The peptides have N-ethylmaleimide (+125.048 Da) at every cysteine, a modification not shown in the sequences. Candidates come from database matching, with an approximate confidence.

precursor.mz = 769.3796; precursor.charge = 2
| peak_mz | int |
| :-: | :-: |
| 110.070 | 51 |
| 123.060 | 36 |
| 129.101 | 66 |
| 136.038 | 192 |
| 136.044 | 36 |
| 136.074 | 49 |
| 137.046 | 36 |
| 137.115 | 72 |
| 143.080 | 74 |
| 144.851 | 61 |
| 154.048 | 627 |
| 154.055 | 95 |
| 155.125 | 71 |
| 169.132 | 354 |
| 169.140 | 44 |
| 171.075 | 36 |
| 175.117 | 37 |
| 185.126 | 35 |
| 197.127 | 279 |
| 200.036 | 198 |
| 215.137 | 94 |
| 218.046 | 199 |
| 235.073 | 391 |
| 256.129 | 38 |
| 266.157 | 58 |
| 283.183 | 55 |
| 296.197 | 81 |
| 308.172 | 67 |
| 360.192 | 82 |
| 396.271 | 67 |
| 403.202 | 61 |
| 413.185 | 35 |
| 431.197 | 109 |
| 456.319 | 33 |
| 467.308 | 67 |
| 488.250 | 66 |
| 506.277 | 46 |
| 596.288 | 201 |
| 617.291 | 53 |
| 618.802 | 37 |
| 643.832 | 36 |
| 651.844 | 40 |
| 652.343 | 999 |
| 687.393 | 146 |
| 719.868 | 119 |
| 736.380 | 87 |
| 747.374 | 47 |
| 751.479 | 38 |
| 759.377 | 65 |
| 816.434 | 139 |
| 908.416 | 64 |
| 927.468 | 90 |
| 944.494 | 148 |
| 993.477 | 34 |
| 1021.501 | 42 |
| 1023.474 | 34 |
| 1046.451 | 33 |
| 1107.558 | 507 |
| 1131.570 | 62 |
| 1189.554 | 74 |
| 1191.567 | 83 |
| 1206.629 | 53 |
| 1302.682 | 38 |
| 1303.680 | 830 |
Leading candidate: SM[Oxidation]PVYQEGYALQK[Label:13C(6)15N(2)] 99%
Mods: oxidation on M2 and a heavy SILAC label on K13
Molecular formula: C62[13C]6H104N14[15N]2O22S
Monoisotopic mass: 1536.7374 Da
Precursor error: +4.7 ppm
Explained intensity: 61%
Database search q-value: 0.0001
Peak annotations: 155.13 [y1 +K[Label:13C(6)15N(2)]] | 283.18 [y2 +Q] | 396.27 [y3 +L] | 467.31 [y4 +A] | 687.39 [y6 +GY] | 816.43 [y7 +E] | 944.49 [y8 +Q] | 1107.56 [y9 +Y] | 1206.63 [y10 +V] | 1303.68 [y11 +P] | 652.34 [y11^2+] | 235.07 [b2 +SM[Oxidation]] | 431.20 [b4 +PV] | 137.12 [y1-18] | 266.16 [y2-17] | 927.47 [y8-17] | 643.83 [y11-17^2+] | 171.08 [b2-64] | 413.19 [b4-18] | 1191.57 [b11-64] | 403.20 [a4] | 169.13 [int PV-28] | 197.13 [int PV] | 360.19 [int PVY] | 488.25 [int PVYQ] | 617.29 [int PVYQE] | 136.07 [immonium Y]

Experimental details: The material is from Drosophila melanogaster. Sample conditions: strain: S2R+; material: cells; silac mix: Hakai knockdown (heavy) vs lacZ control knockdown (light), forward. Protease: trypsin. Precursors were fragmented using HCD; instrument: Q Exactive Plus.